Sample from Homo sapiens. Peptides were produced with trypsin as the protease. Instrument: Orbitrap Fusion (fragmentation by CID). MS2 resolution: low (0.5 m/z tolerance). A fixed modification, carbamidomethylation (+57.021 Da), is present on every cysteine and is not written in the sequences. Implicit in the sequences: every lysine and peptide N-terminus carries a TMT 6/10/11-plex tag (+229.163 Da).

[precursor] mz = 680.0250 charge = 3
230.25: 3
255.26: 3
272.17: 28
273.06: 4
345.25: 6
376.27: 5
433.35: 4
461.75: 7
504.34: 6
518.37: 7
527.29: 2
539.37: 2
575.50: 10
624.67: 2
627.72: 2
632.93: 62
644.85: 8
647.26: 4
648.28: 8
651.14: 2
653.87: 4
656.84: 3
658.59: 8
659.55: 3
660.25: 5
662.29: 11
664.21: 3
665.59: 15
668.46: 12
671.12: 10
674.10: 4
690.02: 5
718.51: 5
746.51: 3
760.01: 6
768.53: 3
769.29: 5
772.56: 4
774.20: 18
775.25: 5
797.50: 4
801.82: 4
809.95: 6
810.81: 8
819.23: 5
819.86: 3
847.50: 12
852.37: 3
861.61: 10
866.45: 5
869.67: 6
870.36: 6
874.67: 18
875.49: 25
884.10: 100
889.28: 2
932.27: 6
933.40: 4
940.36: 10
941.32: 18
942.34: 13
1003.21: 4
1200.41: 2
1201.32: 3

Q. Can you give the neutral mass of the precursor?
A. Neutral mass = 3 × (m/z − 1.00728) = 2037.053 Da.

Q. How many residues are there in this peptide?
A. Residue count: 14.

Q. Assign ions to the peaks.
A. b12^2+ = 884.10, b7^2+ = 632.93, y2 = 272.17, y7 = 774.20, y13^2+ or b3-18 = 847.50, b6^2+ = 575.50, b1 = 345.25, b8^2+ = 690.02, y7 13C = 775.25, b9^2+ = 718.51, y8 = 889.28

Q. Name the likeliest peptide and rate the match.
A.
1. DKYGINDNGTTEPR: 0.99

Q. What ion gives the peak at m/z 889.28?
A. The peak at m/z 889.28 belongs to y8, i.e. the last 8 residues (DNGTTEPR), charge 1+.

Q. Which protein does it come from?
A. DNA-directed RNA polymerase III subunit RPC1 (POLR3A, O14802), residues 985 to 998.